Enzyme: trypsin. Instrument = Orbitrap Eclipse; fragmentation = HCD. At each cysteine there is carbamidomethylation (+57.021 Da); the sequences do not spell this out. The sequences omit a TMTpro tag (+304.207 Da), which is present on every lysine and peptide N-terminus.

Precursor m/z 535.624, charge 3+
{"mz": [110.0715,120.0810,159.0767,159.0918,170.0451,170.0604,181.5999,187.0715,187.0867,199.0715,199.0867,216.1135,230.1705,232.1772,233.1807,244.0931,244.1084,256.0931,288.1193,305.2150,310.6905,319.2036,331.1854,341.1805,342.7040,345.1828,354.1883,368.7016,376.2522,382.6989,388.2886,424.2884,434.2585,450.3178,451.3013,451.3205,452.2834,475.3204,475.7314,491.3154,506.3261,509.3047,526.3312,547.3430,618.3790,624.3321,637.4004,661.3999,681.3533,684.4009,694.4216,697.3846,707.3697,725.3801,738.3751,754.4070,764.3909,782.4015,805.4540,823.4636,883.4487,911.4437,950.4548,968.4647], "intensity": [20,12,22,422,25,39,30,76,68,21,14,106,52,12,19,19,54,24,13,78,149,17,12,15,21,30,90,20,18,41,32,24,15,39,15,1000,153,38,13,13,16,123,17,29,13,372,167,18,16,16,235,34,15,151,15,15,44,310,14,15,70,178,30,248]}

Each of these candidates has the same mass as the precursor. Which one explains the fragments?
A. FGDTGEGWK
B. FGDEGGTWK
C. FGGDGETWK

The answer is A, FGDTGEGWK.

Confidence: 99%
Fragment assignments: y1 (451.3205) | W immonium (159.0918) | b3 (624.3321) | b5 (782.4015) | b7 (968.4647) | y3 (694.4216) | b6 (911.4437) | y2 (637.4004) | b1 (452.2834) | b4 (725.3801) | y2-NH3(2+) (310.6905) | b2 (509.3047) | int(GW-CO) (216.1135) | tag ion (305.2150) | int(GE) (187.0715) | a6 (883.4487) | int(GW) (244.1084) | b5-H2O (764.3909) | a4 (697.3846) | b7-H2O (950.4548) | a1 (424.2884) | int(TG) (159.0767) | int(GEG) (244.0931) | y2(2+) (319.2036) | y4 (823.4636) | a5 (754.4070) | b4-H2O (707.3697) | y4-H2O (805.4540) | int(TGE) (288.1193) | F immonium (120.0810)